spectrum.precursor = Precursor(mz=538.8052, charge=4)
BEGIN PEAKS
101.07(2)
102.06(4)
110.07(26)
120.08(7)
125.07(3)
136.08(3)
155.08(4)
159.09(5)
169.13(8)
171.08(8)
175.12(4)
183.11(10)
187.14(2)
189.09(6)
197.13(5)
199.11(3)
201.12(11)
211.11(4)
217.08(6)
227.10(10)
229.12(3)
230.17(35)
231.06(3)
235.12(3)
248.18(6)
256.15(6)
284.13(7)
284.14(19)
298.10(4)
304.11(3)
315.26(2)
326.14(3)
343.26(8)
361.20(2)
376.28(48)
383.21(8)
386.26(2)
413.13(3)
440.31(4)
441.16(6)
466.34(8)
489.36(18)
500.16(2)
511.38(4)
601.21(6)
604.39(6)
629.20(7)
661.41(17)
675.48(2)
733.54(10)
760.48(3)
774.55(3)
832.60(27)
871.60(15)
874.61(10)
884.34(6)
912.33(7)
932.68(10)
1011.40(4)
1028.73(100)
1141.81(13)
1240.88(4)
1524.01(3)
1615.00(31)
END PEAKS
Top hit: TDDC[+57.0215]HPWVLPVVK[+229.1629]K[+229.1629]
Certainty: 0.99
Formula: C93[13C]8H160N22[15N]2O25S; Theoretical neutral mass: 2151.1916 Da; Error: +0.0 ppm; Matched intensity: 61%; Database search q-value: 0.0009; Organism: Homo sapiens; Neutral mass: 2151.192 Da; Order not shown by the fragments: T1-D2, D3-H5, P6-W7
Explained peaks: 376.28 y1, 733.54 y2, 832.60 y3, 466.34 y4(2+), 1028.73 y5, 1141.81 y6, 1240.88 y7, 1524.01 y9, 217.08 b2, 629.20 b5, 912.33 b7, 1011.40 b8, 189.09 a2, 601.21 a5, 884.34 a7, 169.13 PV-CO internal, 197.13 PV internal, 231.06 DD internal, 235.12 HP internal, 256.15 PW-CO internal, 284.14 PW internal, 298.10 C[+57.0215]H internal, 383.21 PWV internal, 413.13 DC[+57.0215]H internal, 110.07 imm(H), 159.09 imm(W), 230.17 intact tag

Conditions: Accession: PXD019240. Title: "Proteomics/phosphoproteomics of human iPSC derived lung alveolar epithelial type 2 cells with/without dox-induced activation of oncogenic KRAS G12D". Origin (species): Homo sapiens. Experimental condition: strain: iPSC line with NKX2-1 GFP and SFTPC tdTomato reporters; material: iPSC-derived alveolar epithelial type 2 cells; genotype: doxycycline-inducible KRAS G12D in AAVS1; extract: whole proteome; tmt mix: doxycycline vs vehicle. Proteins were subjected to digestion with trypsin. The experiment used Q Exactive HF-X as its mass spectrometer. Where isotope peaks gave a fragment's charge, it was converted to its singly charged m/z.